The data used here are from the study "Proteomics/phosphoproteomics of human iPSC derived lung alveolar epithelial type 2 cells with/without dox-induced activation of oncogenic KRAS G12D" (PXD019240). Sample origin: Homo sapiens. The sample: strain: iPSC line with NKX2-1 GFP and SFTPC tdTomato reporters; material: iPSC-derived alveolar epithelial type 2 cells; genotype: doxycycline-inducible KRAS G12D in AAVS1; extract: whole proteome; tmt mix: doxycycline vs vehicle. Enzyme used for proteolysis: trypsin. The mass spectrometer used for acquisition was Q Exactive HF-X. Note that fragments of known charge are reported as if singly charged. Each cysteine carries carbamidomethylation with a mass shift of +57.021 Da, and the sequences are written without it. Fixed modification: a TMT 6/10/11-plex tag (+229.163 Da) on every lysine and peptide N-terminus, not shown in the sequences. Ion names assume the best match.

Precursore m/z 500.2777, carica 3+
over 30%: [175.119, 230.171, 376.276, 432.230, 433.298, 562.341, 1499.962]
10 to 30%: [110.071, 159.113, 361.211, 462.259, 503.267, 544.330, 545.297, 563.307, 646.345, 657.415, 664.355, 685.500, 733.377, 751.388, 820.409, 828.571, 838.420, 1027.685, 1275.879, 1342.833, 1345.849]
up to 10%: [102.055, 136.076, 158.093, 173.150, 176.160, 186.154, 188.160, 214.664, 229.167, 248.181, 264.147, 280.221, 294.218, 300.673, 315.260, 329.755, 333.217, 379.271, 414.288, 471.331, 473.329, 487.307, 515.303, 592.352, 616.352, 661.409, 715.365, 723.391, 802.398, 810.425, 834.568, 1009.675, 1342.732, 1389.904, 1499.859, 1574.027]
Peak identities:
* 376.276 = y1
* 433.298 = y2
* 562.341 = y3
* 661.409 = y4
* 361.211 = b1
* 462.259 = b2
* 563.307 = b3
* 664.355 = b4
* 751.388 = b5
* 838.420 = b6
* 544.330 = y3-H2O
* 545.297 = b3-H2O
* 646.345 = b4-H2O
* 733.377 = b5-H2O
* 820.409 = b6-H2O
* 333.217 = a1
* 723.391 = a5
* 810.425 = a6
* 102.055 = imm E
* 230.171 = intact tag
Proposed peptides: {"MTTTSSVEGK": 0.99}
Molecular formula: C57[13C]8H113N13[15N]2O22S | Theoretical neutral mass: 1497.8114 Da | Precursor error: -0.1 ppm | Matched intensity: 51% | Bond coverage: 9 of 9 | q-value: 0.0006 | Neutral mass: 1497.811 Da